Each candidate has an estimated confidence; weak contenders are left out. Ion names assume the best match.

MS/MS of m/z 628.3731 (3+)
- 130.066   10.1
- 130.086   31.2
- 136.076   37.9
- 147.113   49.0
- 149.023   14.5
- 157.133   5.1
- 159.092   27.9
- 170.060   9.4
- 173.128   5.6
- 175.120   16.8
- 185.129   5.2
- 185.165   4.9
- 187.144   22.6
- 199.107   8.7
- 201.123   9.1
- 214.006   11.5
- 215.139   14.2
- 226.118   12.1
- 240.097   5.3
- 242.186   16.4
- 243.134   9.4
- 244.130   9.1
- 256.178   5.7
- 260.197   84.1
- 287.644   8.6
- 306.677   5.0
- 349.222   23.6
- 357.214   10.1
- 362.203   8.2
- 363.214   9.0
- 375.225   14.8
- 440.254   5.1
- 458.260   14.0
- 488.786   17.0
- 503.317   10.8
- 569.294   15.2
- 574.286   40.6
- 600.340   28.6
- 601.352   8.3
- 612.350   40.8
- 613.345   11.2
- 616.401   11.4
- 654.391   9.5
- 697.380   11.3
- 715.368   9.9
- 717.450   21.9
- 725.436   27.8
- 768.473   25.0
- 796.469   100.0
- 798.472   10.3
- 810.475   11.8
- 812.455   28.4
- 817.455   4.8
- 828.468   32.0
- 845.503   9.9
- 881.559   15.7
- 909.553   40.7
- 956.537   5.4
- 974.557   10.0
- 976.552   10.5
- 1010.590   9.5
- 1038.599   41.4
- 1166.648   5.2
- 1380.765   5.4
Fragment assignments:
y1+ +K: 147.113
y2+ +I: 260.197
y3+ +D: 375.225
y4+ +K: 503.317
y5+ +L: 616.401
y6+ +T: 717.450
y7+ +Q: 845.503
y8+ +E: 974.557
b5+: 612.350
b5++: 306.677
b6+ +L: 725.436
b6++: 363.214
b7+ +A: 796.469
b8+ +L: 909.553
b9+ +E: 1038.599
b10+ +Q: 1166.648
b12+ +TL: 1380.765
b14++ +KD: 812.455
y1-NH3+: 130.086
y2-H2O+: 242.186
y3-H2O+: 357.214
y7-NH3+: 828.468
y8-H2O+: 956.537
a2+: 185.165
a7+: 768.473
a8+: 881.559
int LA-CO: 157.133
int LA: 185.129
int TL-CO: 187.144
int TL: 215.139
int EL: 243.134
int KD: 244.130
int TLKD: 458.260
Suggested sequence: VIRNELALEQTLKDIK
Confidence in the match: 50%
Other possibilities: VLRNELALEQTLKDIK [50%]
Neutral mass: 1882.097 Da

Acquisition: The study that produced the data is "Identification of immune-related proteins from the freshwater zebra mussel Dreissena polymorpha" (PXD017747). Sample organism: Dreissena polymorpha. Proteolysis: trypsin. The measurements were made on Q Exactive HF.